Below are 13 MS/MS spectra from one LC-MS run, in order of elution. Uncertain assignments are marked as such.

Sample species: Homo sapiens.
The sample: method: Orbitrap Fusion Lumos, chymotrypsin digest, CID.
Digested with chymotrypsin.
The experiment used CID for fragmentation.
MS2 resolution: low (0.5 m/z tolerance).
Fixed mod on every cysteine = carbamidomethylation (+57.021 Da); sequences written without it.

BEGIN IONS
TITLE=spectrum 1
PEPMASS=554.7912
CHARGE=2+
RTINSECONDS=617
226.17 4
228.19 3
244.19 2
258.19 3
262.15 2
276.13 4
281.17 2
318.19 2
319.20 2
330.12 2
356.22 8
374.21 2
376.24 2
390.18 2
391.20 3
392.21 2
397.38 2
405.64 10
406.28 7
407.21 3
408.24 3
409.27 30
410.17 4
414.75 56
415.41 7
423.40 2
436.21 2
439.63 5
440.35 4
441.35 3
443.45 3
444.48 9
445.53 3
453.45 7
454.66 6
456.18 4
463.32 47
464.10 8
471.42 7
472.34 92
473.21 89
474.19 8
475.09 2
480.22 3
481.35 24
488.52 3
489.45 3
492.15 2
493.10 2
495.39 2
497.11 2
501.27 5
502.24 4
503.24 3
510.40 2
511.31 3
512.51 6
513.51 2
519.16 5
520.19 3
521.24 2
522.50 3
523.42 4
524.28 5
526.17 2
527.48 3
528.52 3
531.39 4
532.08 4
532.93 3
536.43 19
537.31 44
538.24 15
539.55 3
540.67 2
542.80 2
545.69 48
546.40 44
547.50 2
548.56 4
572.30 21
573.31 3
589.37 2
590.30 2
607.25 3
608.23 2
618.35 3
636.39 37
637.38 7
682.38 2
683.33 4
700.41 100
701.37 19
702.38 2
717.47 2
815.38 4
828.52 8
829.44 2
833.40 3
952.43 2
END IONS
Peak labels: 281.17: y_2, 409.27: y_3, 537.31: y_4, 636.39: y_5, 952.43: y_8, 572.30: b_5, 700.41: b_6, 828.52: b_7, 414.75: b_7++, 472.34: b_8++, 391.20: y_3-H2O, 618.35: y_5-H2O, 456.18: b_4-NH3, 682.38: b_6-H2O, 683.33: b_6-NH3, 545.69: p-H2O++, 410.17: y_3 iso1, 538.24: y_4 iso1, 573.31: b_5 iso1, 637.38: y_5 iso1, 701.37: b_6 iso1, 829.44: b_7 iso1
Interpretation: RNSDVKKDF - 98%

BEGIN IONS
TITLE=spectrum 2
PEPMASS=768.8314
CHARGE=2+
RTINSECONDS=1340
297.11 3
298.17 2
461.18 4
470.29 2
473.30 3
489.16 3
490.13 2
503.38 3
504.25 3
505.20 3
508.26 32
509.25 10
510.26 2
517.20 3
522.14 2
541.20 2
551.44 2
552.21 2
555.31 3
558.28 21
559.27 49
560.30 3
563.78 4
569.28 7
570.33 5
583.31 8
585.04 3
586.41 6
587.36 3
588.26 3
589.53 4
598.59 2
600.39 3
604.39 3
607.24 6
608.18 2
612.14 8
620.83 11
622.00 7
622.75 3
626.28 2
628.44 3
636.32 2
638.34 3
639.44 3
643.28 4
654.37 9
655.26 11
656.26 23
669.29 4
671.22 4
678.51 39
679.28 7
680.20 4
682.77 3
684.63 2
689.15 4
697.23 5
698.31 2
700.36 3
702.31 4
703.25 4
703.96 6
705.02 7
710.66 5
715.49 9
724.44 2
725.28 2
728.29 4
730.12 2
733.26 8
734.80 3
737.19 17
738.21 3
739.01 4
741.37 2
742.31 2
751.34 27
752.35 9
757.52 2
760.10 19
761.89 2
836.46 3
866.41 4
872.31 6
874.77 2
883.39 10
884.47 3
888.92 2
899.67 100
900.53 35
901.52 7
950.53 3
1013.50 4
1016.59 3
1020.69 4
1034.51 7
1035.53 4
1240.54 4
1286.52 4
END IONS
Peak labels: 297.11: y_2, 671.22: y_5, 883.39: y_7, 1286.52: y_10, 517.20: b_4, 654.37: b_5, 751.34: b_6, 1240.54: b_10, 620.83: b_10++, 678.51: b_11++, 636.32: b_5-H2O, 626.28: a_5, 760.10: p-H2O++, 752.35: b_6 iso1, 884.47: y_7 iso1
Interpretation: HLEHHPN[+0.9840]CTLDY - 95%

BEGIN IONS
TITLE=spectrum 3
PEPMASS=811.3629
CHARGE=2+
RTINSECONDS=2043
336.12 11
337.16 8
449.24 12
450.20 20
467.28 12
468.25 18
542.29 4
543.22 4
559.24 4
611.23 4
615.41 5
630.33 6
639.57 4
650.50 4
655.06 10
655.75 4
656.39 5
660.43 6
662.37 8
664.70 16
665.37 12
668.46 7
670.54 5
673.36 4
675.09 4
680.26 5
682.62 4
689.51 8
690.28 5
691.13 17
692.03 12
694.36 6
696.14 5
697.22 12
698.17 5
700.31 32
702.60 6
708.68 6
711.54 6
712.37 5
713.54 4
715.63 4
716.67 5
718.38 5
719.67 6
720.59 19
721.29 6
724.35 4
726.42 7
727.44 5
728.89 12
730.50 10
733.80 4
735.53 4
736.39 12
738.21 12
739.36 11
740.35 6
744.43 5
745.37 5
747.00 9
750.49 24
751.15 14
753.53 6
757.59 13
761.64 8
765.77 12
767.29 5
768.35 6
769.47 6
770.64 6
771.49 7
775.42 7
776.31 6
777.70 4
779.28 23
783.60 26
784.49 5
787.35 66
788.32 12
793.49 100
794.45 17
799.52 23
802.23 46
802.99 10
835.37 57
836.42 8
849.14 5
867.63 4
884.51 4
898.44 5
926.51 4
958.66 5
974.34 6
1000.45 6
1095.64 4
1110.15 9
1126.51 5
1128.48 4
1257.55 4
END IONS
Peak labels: 738.21: y_7, 835.37: y_8, 787.35: b_8, 884.51: b_9, 1128.48: b_11, 1257.55: b_12, 700.31: b_14++, 728.89: b_15++, 802.23: p-H2O++, 788.32: b_8 iso1, 836.42: y_8 iso1
Interpretation: VAGDSKNDPPM[+15.9949]EAAGF - 98%

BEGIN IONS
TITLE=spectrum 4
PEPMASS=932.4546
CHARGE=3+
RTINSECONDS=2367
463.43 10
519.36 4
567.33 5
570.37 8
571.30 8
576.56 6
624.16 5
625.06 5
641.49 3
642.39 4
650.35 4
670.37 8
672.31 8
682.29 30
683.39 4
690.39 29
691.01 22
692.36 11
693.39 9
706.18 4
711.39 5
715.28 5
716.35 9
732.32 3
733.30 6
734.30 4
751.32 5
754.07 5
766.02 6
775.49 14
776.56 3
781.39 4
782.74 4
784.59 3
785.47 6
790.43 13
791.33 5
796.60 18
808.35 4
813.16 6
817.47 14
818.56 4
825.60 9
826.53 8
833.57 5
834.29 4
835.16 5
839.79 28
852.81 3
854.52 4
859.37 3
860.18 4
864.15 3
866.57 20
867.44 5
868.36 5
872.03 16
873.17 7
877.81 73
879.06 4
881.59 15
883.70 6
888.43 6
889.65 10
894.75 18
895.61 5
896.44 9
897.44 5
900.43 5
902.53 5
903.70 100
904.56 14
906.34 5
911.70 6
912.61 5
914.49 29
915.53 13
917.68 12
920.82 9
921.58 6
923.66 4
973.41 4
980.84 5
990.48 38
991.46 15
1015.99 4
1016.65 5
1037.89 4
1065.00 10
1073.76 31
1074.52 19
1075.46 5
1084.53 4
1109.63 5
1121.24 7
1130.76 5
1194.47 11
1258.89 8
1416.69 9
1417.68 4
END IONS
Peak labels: 650.35: y_5, 990.48: y_9, 1416.69: y_13, 463.43: b_7++, 690.39: b_11++, 903.70: b_15++, 1073.76: b_19++, 716.35: b_19+++, 1194.47: b_21++, 796.60: b_21+++, 1258.89: b_22++, 839.79: b_22+++, 877.81: b_23+++, 642.39: b_5-H2O, 775.49: b_13-H2O++, 991.46: y_9 iso1, 1417.68: y_13 iso1
Interpretation: RSRYPHKPEIN[+0.9840]STTHPGADLQENF - 80%

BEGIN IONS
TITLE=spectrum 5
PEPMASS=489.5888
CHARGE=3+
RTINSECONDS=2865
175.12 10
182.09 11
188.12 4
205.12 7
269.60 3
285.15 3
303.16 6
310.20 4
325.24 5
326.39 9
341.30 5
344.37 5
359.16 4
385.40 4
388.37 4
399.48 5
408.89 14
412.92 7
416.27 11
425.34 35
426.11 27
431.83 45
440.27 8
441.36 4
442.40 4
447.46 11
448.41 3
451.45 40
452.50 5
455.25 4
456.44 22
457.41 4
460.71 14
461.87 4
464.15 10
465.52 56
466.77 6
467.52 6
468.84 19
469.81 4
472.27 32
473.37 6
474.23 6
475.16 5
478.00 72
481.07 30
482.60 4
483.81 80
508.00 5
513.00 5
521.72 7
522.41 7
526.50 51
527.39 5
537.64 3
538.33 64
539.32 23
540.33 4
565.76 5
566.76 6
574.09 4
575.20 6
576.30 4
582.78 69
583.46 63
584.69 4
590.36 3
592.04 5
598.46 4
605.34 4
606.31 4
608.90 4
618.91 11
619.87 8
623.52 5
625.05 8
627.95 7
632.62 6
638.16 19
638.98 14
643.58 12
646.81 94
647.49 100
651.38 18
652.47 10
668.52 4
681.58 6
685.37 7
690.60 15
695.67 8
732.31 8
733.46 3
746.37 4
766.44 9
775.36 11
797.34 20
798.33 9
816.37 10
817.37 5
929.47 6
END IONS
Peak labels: 182.09: y_1, 310.20: y_2, 425.34: y_3, 538.33: y_4, 651.38: y_5, 326.39: y_5++, 468.84: y_7++, 526.50: y_8++, 582.78: y_9++, 646.81: y_10++, 431.83: y_10+++, 690.60: y_11++, 175.12: b_2, 303.16: b_3, 416.27: b_4, 816.37: b_7, 408.89: b_7++, 929.47: b_8, 465.52: b_8++, 643.58: b_11++, 456.44: b_8-H2O++, 483.81: p-H2O+++, 539.32: y_4 iso1, 817.37: b_7 iso1
Interpretation: SSQLDRELIDKY - 99%

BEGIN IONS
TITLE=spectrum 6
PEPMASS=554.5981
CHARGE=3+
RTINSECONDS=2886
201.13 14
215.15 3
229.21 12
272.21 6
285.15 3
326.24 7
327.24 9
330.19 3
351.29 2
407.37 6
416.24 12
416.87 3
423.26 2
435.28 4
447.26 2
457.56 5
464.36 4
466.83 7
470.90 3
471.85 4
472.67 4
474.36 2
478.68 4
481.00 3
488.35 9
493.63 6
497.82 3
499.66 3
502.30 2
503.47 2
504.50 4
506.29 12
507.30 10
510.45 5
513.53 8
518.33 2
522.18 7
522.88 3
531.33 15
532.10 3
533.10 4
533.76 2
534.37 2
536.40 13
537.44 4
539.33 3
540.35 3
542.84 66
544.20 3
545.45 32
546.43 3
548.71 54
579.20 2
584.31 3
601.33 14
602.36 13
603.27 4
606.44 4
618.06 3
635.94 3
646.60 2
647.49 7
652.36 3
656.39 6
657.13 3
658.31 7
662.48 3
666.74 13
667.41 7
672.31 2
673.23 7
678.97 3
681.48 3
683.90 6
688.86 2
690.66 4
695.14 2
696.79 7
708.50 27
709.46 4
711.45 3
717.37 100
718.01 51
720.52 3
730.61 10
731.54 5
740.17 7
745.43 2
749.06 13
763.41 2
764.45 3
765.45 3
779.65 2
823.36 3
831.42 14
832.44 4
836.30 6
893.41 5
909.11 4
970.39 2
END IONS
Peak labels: 351.29: y_3, 488.35: y_4, 601.33: y_5, 730.61: y_6, 666.74: y_11++, 717.37: y_12++, 229.21: b_2, 330.19: b_3, 531.33: b_9++, 749.06: b_13++, 708.50: y_12-H2O++, 201.13: a_2, 416.24: y_7++ or b_7++, 831.42: y_7 or b_7, 548.71: p-H2O+++, 731.54: y_6 iso1
Interpretation: N[+0.9840]LTERSETEIHQGF - 98%

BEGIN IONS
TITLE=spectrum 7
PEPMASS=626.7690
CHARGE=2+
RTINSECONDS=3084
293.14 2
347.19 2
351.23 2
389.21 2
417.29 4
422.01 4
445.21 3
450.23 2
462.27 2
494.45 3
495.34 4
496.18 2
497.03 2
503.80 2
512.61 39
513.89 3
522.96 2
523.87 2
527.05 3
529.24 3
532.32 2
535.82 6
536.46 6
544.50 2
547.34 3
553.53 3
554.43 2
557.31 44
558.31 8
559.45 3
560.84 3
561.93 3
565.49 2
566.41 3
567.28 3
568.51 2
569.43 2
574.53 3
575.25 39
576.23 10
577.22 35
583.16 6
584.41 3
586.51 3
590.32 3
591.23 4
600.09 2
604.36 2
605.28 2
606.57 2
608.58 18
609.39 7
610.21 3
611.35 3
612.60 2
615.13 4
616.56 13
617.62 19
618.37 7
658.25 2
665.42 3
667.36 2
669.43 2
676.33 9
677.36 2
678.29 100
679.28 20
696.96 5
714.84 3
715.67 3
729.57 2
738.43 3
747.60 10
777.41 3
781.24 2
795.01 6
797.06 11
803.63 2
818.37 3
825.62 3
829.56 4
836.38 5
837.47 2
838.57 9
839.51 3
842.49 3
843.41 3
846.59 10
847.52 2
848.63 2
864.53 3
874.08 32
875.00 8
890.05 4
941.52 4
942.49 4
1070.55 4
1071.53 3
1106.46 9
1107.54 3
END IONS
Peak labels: 417.29: y_5, 577.22: y_6, 678.29: y_7, 777.41: y_8, 389.21: b_3, 575.25: b_5, 676.33: b_6, 836.38: b_7, 1106.46: b_11, 557.31: b_5-H2O, 658.25: b_6-H2O, 818.37: b_7-H2O, 547.34: a_5, 617.62: p-H2O++, 558.31: b_5-H2O iso1, 576.23: b_5 iso1, 677.36: b_6 iso1, 679.28: y_7 iso1, 837.47: b_7 iso1, 1107.54: b_11 iso1
Interpretation: DICSVTCGGGVQ - 99%

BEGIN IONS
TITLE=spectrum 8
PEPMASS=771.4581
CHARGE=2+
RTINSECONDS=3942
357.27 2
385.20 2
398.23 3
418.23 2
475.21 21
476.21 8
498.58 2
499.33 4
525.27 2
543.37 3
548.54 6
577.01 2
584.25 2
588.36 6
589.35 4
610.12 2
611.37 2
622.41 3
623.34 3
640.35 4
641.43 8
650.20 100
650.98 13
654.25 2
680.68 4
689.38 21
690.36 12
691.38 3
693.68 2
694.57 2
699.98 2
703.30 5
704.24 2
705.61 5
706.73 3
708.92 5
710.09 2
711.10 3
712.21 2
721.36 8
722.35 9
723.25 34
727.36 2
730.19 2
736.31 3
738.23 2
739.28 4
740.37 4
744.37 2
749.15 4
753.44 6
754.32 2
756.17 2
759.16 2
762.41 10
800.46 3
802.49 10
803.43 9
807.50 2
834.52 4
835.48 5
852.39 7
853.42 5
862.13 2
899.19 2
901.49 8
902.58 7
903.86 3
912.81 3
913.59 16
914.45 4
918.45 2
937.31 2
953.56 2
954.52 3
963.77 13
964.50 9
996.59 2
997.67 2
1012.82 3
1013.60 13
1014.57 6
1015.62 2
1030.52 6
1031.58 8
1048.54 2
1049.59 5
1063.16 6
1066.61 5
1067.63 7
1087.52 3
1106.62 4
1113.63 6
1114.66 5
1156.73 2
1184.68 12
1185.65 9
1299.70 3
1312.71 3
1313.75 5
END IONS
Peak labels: 800.46: b_8, 913.59: b_9, 1113.63: b_11, 1184.68: b_12, 1312.71: b_13, 611.37: y_6-NH3, 996.59: b_10-H2O, 543.37: a_5, 914.45: b_9 iso1, 1114.66: b_11 iso1, 1185.65: b_12 iso1
Interpretation: RIDSVTGAITVAKPL via the M+1 peak - 99%

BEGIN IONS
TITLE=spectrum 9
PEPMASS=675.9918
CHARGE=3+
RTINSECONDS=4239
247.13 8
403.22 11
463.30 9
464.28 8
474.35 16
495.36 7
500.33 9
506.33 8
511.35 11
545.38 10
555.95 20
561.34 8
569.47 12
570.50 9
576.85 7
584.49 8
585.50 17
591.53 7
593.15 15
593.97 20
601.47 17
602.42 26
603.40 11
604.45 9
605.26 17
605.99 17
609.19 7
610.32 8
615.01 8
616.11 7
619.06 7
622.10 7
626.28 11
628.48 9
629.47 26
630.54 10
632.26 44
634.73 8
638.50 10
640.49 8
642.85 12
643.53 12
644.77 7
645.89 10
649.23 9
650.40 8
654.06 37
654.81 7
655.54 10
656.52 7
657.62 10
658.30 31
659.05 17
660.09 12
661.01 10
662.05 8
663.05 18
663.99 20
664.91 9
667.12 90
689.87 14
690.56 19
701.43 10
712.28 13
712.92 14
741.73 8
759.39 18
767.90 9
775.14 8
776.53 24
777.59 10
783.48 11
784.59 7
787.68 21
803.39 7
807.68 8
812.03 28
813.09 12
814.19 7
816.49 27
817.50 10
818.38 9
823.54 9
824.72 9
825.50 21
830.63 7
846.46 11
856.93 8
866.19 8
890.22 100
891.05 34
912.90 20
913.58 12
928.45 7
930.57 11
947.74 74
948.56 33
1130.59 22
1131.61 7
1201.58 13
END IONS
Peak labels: 247.13: y_2, 403.22: y_3, 474.35: y_4, 602.42: y_5, 701.43: y_6, 816.49: y_7, 555.95: b_9++, 605.26: b_10++, 663.05: b_11++, 712.28: b_12++, 776.53: b_13++, 812.03: b_14++, 890.22: b_15++, 947.74: b_16++, 654.06: b_11-H2O++, 632.26: b_16+++ or b_5-H2O, 603.40: y_5 iso1, 817.50: y_7 iso1
Interpretation: DYEKNPAYEVDVQARDL via the M+1 peak - 99%

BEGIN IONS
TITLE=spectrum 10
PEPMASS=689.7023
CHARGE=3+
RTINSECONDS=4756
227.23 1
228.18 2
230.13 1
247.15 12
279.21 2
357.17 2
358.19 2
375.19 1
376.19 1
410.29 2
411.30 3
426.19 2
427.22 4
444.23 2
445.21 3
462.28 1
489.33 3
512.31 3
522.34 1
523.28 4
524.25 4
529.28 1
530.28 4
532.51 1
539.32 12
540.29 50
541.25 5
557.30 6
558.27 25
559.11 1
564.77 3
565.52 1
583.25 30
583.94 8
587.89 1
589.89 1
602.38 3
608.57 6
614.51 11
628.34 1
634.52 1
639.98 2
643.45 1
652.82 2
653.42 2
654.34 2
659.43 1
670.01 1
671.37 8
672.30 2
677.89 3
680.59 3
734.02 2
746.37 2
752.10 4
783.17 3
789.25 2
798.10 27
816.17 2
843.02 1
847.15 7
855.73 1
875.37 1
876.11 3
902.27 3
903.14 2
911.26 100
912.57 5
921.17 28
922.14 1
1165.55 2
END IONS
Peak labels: 247.15: y_2, 746.37: y_6, 539.32: y_9++, 752.10: y_14++, 921.17: y_17++, 445.21: b_9++, 783.17: b_15++, 847.15: b_16++, 911.26: b_17++, 357.17: y_3-H2O, 530.28: y_9-H2O++
Interpretation: IIPLQGPGLTTTESRQQPM - 99%

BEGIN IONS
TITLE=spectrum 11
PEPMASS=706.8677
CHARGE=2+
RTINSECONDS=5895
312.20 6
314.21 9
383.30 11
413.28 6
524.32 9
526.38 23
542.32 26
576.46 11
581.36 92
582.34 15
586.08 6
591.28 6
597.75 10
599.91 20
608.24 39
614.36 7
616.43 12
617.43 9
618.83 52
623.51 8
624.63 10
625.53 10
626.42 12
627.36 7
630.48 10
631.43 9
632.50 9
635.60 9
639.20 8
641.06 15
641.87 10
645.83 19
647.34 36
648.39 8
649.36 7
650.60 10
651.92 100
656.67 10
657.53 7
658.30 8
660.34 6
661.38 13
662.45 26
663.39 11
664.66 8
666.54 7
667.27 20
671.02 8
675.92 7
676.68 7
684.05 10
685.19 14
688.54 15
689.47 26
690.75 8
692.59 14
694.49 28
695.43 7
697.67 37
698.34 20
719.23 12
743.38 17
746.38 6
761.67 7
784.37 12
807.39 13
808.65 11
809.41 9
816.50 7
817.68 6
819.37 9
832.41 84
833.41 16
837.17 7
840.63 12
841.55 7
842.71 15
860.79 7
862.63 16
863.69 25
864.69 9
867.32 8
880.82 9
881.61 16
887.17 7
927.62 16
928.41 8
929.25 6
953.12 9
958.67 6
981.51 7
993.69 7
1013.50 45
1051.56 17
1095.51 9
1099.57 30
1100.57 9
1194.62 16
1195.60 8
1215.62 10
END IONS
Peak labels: 719.23: y_7, 832.41: y_8, 1099.57: y_11, 314.21: b_3, 581.36: b_6, 694.49: b_7, 981.51: b_10, 1095.51: b_11, 1194.62: b_12, 383.30: a_4, 697.67: p-H2O++, 582.34: b_6 iso1, 695.43: b_7 iso1, 833.41: y_8 iso1, 1100.57: y_11 iso1, 1195.60: b_12 iso1
Interpretation: ALEPGILDTANVEA - 99%

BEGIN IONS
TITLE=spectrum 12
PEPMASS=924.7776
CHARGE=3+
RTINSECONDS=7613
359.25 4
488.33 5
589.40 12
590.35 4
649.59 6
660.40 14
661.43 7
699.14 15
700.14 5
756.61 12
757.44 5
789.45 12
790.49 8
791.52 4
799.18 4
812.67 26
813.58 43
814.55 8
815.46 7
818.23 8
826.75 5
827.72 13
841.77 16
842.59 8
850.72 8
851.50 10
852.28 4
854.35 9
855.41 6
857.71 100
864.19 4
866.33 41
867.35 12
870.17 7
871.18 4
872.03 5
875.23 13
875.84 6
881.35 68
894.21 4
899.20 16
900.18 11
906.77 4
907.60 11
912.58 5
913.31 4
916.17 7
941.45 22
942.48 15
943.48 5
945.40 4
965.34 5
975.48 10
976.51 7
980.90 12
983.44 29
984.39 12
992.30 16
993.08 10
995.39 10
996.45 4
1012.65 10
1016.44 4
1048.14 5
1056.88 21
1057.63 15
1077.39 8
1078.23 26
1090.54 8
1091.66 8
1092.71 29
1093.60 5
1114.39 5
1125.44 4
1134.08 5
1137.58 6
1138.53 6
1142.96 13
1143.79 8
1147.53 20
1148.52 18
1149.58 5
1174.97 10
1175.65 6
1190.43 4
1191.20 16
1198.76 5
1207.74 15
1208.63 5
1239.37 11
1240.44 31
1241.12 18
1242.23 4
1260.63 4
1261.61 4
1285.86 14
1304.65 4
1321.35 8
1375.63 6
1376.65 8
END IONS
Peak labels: 359.25: y_3, 488.33: y_4, 589.40: y_5, 660.40: y_6, 789.45: y_7, 975.48: y_8, 1090.54: y_9, 1147.53: y_10, 1260.63: y_11, 1375.63: y_12, 818.23: y_14++, 916.17: y_16++, 980.90: y_17++, 941.45: b_8, 1137.58: b_10, 756.61: b_13++, 841.77: b_15++, 899.20: b_16++, 992.30: b_17++, 1142.96: b_20++, 590.35: y_5 iso1, 661.43: y_6 iso1, 790.49: y_7 iso1, 942.48: b_8 iso1, 976.51: y_8 iso1, 1261.61: y_11 iso1
Interpretation: VRECPGIEPVCVDLGDWEATERAL via the M+1 peak - 99%

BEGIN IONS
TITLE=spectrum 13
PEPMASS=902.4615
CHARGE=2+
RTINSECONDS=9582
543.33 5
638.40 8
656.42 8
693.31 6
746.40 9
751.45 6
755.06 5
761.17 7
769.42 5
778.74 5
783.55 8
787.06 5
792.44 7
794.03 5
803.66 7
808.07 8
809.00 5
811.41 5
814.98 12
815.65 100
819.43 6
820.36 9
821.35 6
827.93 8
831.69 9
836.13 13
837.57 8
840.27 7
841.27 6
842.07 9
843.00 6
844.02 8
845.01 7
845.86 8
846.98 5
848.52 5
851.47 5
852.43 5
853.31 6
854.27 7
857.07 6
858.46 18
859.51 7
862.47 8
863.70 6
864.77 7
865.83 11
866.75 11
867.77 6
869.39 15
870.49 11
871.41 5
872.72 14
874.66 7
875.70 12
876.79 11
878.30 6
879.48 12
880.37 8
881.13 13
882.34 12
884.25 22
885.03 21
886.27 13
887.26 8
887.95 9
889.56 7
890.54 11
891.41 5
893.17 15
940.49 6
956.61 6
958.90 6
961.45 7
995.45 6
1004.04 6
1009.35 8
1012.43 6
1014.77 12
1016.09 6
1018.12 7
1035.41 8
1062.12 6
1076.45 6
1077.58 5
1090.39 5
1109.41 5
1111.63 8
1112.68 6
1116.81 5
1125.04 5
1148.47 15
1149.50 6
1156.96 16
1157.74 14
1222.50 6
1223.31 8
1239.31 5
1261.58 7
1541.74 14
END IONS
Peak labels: 693.31: y_6, 792.44: y_7, 1035.41: y_9, 1148.47: y_10, 1261.58: y_11, 543.33: b_6, 656.42: b_7, 769.42: b_8, 1012.43: b_10, 1111.63: b_11, 1541.74: b_15, 638.40: b_7-H2O, 751.45: b_8-H2O, 879.48: b_9-H2O, 995.45: b_10-NH3, 1112.68: b_11 iso1, 1149.50: y_10 iso1
Interpretation: TGTLGIILQDVNDNSPF - 90%